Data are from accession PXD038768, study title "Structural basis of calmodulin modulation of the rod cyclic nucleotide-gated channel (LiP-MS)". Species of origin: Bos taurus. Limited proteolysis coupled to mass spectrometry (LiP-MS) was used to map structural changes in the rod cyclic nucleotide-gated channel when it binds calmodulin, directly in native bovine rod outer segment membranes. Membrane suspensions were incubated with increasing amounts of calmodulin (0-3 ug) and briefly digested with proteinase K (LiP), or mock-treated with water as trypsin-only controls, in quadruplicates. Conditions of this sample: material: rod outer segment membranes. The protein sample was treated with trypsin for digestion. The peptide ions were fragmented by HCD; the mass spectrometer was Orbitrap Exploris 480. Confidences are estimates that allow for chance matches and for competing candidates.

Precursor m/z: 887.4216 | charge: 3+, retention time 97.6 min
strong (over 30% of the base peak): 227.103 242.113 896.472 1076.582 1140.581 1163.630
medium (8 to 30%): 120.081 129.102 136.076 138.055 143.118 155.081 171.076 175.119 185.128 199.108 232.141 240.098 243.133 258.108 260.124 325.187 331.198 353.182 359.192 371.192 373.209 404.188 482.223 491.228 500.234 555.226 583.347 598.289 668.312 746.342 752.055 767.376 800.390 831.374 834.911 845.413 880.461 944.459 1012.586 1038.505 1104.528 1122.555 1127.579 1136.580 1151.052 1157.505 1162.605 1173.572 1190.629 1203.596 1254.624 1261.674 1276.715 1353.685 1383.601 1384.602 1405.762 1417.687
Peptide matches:
#1 DFPGPAGEVSAPGPGVVSTAVVQDGDGR, carrying a sodium ion in place of a proton (+21.982 Da) at an undetermined site 40%
#2 another sequence or form 60%
Ion assignments:
- y1, 175.119
- y2, 232.141
- y4, 404.188
- y7, 746.342
- y8, 845.413
- y11, 1104.528
- y12, 1203.596
- y22++, 1038.505
- y24++, 1122.555
- y25++, 1151.052
- F immonium, 120.081